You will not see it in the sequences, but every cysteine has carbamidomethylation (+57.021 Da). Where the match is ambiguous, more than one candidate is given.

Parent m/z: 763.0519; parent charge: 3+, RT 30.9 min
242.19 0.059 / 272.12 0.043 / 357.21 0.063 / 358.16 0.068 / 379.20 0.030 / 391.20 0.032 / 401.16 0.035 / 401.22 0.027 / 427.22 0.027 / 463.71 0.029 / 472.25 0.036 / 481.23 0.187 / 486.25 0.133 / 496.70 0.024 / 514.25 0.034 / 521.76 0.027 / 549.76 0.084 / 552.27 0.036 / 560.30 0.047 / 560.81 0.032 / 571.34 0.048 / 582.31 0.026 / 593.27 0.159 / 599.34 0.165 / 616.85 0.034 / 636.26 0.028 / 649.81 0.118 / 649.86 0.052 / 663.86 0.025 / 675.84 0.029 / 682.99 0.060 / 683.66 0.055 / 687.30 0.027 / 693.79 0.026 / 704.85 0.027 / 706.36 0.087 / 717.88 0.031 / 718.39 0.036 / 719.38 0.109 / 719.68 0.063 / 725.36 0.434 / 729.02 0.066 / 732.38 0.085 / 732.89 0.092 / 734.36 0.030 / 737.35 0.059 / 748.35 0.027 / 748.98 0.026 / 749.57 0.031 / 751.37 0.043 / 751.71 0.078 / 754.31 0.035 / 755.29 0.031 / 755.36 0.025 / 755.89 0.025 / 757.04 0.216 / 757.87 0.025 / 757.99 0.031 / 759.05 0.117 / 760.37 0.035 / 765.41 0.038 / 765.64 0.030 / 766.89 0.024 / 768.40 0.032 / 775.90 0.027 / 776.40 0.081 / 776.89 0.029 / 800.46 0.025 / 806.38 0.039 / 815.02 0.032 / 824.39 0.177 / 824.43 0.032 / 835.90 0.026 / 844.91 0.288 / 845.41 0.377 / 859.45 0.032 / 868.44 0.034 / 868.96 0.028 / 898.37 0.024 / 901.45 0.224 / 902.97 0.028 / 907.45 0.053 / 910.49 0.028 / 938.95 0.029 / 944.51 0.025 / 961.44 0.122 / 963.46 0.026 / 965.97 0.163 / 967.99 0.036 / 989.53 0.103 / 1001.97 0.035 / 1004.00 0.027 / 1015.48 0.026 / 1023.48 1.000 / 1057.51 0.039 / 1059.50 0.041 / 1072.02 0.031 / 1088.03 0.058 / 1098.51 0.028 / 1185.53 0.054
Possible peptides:
- LKDELYNIISHHSGQTFER (confidence 99%)
Mods: none; Molecular formula: C101H155N29O32; Mass error: -2.4 ppm; Explained intensity: 66%; Bond coverage: 13 of 18; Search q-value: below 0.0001
Ion assignments:
* 242.19 = b2
* 357.21 = b3
* 358.16 = int. DEL
* 391.20 = int. LYN
* 481.23 = y8(2+)
* 486.25 = b4
* 549.76 = y9(2+)
* 552.27 = y4
* 571.34 = a5
* 582.31 = b5-NH3
* 593.27 = y10(2+)
* 599.34 = b5
* 649.81 = y11(2+)
* 663.86 = b11(2+)
* 706.36 = y12(2+)
* 725.36 = y18(3+)
* 732.38 = b12(2+)
* 732.89 = b12(2+) iso1
* 737.35 = y6
* 757.04 = p-H2O(3+)
* 766.89 = b13-H2O(2+)
* 775.90 = b13(2+)
* 806.38 = y7-H2O
* 824.39 = y7
* 835.90 = y14-H2O(2+)
* 844.91 = y14(2+)
* 845.41 = y14(2+) iso1
* 868.44 = b15(2+)
* 901.45 = y15(2+)
* 961.44 = y8
* 965.97 = y16(2+)
* 989.53 = b8
* 1023.48 = y17(2+)
* 1098.51 = y9
* 1185.53 = y10

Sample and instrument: Sample species: Flavobacterium sp. F52. Sample details: material: whole cells; medium: minimal A medium with glucose. The proteins were cleaved with trypsin. Mass spectrometer used: Orbitrap Fusion.